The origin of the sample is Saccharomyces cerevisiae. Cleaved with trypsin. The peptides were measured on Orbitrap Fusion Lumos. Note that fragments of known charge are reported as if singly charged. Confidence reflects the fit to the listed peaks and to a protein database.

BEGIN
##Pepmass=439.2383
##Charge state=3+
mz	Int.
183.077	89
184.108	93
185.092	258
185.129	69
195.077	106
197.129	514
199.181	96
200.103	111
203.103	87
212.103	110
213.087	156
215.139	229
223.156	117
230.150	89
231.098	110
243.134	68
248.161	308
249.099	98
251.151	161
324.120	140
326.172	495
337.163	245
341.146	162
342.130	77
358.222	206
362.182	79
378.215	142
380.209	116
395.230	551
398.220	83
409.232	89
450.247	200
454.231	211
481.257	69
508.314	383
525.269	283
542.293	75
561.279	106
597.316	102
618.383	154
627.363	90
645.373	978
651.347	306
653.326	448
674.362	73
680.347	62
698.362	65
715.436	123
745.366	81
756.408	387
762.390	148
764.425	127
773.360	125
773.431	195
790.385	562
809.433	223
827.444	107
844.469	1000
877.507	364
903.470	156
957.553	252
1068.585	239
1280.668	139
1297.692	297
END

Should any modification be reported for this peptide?
No.

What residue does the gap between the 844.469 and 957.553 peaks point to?
A difference of 113.084 is observed; it matches leucine or isoleucine (L/I), residue mass 113.084.

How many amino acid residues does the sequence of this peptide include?
11 residues in total.

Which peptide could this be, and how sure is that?
QTEIAQHIFTK
Probability: 99%

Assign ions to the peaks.
248.161 y2
395.230 y3
508.314 y4
645.373 y5
773.431 y6
844.469 y7
957.553 y8
230.150 y2-H2O
627.363 y5-H2O
756.408 y6-NH3
378.215 y6-H2O²⁺
827.444 y7-NH3
1068.585 y9-H2O
212.103 b2-H2O
213.087 b2-NH3
341.146 b3-H2O
342.130 b3-NH3
454.231 b4-H2O
525.269 b5-H2O
653.326 b6-H2O
790.385 b7-H2O
903.470 b8-H2O
185.129 internal IA
200.103 internal AQ
203.103 internal TE-CO
215.139 internal EI-CO
223.156 internal HI-CO
231.098 internal TE
243.134 internal EI
251.151 internal HI
337.163 internal AQH
398.220 internal HIF
450.247 internal IAQH

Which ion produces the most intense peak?
mz=844.469; ion=y7; description=the last 7 residues (AQHIFTK), charge 1+

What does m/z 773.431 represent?
The ion y6 gives the peak at m/z 773.431; it corresponds to the last 6 residues (QHIFTK), charge 1+.

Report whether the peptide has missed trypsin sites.
No missed sites.

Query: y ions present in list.
y2, y3, y4, y5, y6, y7 and y8.